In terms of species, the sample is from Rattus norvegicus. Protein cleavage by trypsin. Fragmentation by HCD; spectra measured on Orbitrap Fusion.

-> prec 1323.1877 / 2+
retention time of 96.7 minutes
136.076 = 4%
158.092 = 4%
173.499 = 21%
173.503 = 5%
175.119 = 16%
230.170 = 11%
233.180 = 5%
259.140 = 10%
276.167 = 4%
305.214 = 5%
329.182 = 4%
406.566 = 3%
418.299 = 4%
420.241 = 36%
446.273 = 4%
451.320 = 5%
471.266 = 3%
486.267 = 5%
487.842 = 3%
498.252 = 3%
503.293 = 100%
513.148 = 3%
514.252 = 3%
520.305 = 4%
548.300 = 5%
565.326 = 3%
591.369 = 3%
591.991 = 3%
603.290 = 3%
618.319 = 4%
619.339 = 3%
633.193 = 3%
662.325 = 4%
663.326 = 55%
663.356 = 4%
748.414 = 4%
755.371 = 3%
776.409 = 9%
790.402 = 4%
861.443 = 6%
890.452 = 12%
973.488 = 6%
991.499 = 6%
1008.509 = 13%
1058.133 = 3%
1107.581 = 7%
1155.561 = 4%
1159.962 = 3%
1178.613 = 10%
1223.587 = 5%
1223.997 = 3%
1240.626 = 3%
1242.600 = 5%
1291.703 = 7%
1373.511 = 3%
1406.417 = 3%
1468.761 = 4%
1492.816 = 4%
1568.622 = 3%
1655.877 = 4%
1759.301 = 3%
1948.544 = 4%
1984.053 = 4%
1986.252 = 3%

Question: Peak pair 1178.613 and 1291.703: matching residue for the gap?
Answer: The residue mass of leucine or isoleucine (L/I) is 113.084, which matches the gap of 113.090.

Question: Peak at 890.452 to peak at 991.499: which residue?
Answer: A difference of 101.047 is observed; it matches threonine (T), residue mass 101.048.

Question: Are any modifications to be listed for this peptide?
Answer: Yes, this peptide has a TMTpro tag on the N-terminus.

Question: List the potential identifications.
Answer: (tmtpro)-DQDLNTYSLLAVFAATDGGITR
How sure: firm
Runners-up: none close

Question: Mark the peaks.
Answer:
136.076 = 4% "imm. Y"
158.092 = 4% "y1-NH3+"
173.499 = 21% "n/a"
173.503 = 5% "n/a"
175.119 = 16% "y1+"
230.170 = 11% "n/a"
233.180 = 5% "n/a"
259.140 = 10% "y2-NH3+"
276.167 = 4% "y2+"
305.214 = 5% "whole tag"
329.182 = 4% "LNT internal"
406.566 = 3% "n/a"
418.299 = 4% "n/a"
420.241 = 36% "b1+"
446.273 = 4% "y4+"
451.320 = 5% "n/a"
471.266 = 3% "n/a"
486.267 = 5% "y5-NH3+"
487.842 = 3% "n/a"
498.252 = 3% "n/a"
503.293 = 100% "y5+"
513.148 = 3% "n/a"
514.252 = 3% "n/a"
520.305 = 4% "a2+"
548.300 = 5% "b2+"
565.326 = 3% "n/a"
591.369 = 3% "n/a"
591.991 = 3% "n/a"
603.290 = 3% "n/a"
618.319 = 4% "y6+"
619.339 = 3% "n/a"
633.193 = 3% "n/a"
662.325 = 4% "n/a"
663.326 = 55% "b3+"
663.356 = 4% "n/a"
748.414 = 4% "a4+"
755.371 = 3% "n/a"
776.409 = 9% "b4+"
790.402 = 4% "y8+"
861.443 = 6% "y9+"
890.452 = 12% "b5+"
973.488 = 6% "b6-H2O+"
991.499 = 6% "b6+"
1008.509 = 13% "y10+"
1058.133 = 3% "n/a"
1107.581 = 7% "y11+"
1155.561 = 4% "n/a"
1159.962 = 3% "n/a"
1178.613 = 10% "y12+"
1223.587 = 5% "b8-H2O+"
1223.997 = 3% "n/a"
1240.626 = 3% "n/a"
1242.600 = 5% "n/a"
1291.703 = 7% "y13+"
1373.511 = 3% "n/a"
1406.417 = 3% "n/a"
1468.761 = 4% "n/a"
1492.816 = 4% "n/a"
1568.622 = 3% "n/a"
1655.877 = 4% "n/a"
1759.301 = 3% "n/a"
1948.544 = 4% "n/a"
1984.053 = 4% "n/a"
1986.252 = 3% "n/a"

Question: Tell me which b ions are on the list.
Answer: b1, b2, b3, b4, b5 and b6.

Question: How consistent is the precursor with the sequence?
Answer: The theoretical value, m/z 1323.1907, yields a relative error of -2.3 ppm.

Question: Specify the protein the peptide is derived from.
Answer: Voltage-dependent calcium channel subunit alpha-2/delta-2 (Cacna2d2, Q8CFG6), residues 750 to 771.